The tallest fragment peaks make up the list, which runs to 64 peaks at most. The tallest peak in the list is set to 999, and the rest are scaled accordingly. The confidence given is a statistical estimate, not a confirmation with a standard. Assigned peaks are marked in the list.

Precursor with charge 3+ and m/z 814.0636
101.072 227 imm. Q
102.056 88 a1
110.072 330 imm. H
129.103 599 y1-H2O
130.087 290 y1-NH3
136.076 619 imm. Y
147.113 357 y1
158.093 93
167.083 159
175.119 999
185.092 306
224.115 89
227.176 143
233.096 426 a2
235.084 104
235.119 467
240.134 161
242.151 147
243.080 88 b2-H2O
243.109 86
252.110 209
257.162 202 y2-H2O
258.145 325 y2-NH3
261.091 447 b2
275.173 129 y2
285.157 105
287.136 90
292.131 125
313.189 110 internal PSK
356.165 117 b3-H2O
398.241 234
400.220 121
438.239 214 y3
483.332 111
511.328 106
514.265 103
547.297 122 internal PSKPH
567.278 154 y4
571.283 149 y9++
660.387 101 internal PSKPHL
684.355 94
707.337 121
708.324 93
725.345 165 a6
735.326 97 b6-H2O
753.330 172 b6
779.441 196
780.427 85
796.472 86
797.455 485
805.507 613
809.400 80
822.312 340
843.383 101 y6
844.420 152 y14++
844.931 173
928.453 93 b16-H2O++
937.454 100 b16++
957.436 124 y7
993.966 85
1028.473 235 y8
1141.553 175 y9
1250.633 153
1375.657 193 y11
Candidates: {"EMLQNHPSKPHLANFEEYQK": "99%"}
Mods: none; Molecular formula: C108H162N30O33S; Calculated monoisotopic mass: 2439.1641 Da; Matched intensity: 51%; Backbone bonds with an ion: 11 of 19; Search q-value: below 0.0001; Protein: Acetyl-coenzyme A synthetase (acu-5, P16929); Residues: 26-45; Organism: Neurospora crassa; Residues the ladder does not order: E1-M2, L3-H6, P7-K9, P10-H11, F15-E16

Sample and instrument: The sample originates from Neurospora crassa. Proteolysis was carried out with trypsin. Instrument of acquisition: Q Exactive.